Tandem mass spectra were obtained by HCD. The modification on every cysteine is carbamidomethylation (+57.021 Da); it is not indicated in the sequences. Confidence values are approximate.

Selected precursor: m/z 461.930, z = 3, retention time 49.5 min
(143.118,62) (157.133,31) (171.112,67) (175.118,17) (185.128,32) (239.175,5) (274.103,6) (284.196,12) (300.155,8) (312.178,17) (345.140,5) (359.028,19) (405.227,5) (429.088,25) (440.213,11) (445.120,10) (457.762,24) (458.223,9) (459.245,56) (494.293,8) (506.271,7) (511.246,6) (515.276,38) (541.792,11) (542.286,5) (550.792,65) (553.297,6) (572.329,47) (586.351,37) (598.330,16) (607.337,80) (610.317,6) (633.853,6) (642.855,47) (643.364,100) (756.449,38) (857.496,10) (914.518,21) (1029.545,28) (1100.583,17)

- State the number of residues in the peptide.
  A total of 13 residues.

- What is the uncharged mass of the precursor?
  (m/z − 1.00728) × 3 = 1382.768 Da.

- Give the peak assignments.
  143.118 a2, 157.133 int(AL-CO), 171.112 b2, 175.118 y1, 185.128 int(AL), 274.103 int(DGT), 284.196 b3, 300.155 int(LAD), 312.178 y2, 345.140 int(ADGT), 405.227 y11(3+), 457.762 y8(2+), 459.245 y3, 506.271 y9-H2O(2+), 515.276 y9(2+), 541.792 y10-H2O(2+), 542.286 y10-NH3(2+), 550.792 y10(2+), 572.329 y4, 598.330 y11-H2O(2+), 607.337 y11(2+), 610.317 b7-H2O, 633.853 y12-H2O(2+), 642.855 y12(2+), 643.364 y5, 756.449 y6, 857.496 y7, 914.518 y8, 1029.545 y9, 1100.583 y10

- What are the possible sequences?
  VALADGTLAIFHR
ID confidence: 0.99